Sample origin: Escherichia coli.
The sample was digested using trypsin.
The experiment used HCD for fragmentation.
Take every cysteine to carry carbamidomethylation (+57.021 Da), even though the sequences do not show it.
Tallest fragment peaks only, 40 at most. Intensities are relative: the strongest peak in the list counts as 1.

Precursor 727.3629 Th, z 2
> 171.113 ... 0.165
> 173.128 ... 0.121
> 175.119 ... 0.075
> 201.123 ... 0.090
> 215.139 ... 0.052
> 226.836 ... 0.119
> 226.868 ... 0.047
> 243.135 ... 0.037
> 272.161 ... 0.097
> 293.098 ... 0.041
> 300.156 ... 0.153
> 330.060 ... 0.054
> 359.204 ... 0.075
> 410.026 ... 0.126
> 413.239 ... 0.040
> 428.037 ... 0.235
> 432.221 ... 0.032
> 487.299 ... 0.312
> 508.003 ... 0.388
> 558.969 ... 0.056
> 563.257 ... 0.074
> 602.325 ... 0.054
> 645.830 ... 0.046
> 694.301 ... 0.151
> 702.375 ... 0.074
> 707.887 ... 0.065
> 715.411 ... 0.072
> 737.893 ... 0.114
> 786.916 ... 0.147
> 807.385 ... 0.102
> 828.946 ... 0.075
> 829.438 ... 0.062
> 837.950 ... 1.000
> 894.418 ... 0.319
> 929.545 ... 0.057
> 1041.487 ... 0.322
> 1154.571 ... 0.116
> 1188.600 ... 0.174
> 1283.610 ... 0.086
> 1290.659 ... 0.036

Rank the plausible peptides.
AVELFSLMMQER
Posterior probability: 99%

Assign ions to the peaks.
171.113 = b2, 175.119 = y1, 272.161 = a3, 300.156 = b3, 413.239 = b4, 432.221 = y3, 563.257 = y4, 694.301 = y5, 807.385 = y6, 894.418 = y7, 1041.487 = y8, 1154.571 = y9, 1283.610 = y10

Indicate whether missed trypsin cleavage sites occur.
Missed cleavages: none.